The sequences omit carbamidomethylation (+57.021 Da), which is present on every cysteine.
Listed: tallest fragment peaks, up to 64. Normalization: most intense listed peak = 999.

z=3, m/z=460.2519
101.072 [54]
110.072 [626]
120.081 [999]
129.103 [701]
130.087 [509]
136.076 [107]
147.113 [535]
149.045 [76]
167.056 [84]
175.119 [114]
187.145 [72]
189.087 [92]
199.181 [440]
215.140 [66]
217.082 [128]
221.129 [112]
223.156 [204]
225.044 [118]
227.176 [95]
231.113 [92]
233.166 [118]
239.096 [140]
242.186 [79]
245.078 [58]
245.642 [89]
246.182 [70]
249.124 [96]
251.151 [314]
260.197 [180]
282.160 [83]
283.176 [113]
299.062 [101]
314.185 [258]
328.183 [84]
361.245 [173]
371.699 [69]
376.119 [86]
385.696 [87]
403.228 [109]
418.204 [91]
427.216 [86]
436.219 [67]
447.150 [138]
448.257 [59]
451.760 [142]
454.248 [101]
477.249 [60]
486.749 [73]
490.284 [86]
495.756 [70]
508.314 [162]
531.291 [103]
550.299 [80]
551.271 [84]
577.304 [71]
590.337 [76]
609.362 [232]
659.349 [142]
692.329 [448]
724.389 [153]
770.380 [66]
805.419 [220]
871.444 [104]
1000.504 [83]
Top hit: HLKEFDTFTLK, 0.99
Modifications: none; Chemical formula: C65H99N15O18; Calculated monoisotopic mass: 1377.7293 Da; Precursor error: +3.3 ppm; Bond coverage: 8 of 10; Protein match: Gametocyte surface protein P230 (PFS230, P68874); Position in protein: 947-957; Protein's organism: Plasmodium falciparum
Explained peaks: imm(H) = 110.072; imm(F) = 120.081; y1-18 = 129.103; y1-17 = 130.087; y1 = 147.113; internal TL-28 = 187.145; internal DT-28 = 189.087; internal TL = 215.140; internal DT = 217.082; internal TF-28 = 221.129; a2 = 223.156; internal TF-18 = 231.113; y2-18 = 242.186; b4-18^2 = 245.642; internal TF = 249.124; b2 = 251.151; y2 = 260.197; b5^2 = 328.183; y3 = 361.245; b6^2 = 385.696; b7-18^2 = 427.216; b7^2 = 436.219; precursor-18^3 = 454.248; b4-18 = 490.284; y4 = 508.314; b9-18^2 = 551.271; y5 = 609.362; y6 = 724.389; b6 = 770.380; y8 = 1000.504

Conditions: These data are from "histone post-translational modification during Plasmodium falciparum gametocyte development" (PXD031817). The sample comes from Plasmodium falciparum 3D7. Proteins were proteolysed with trypsin. Data acquired on Q Exactive Plus.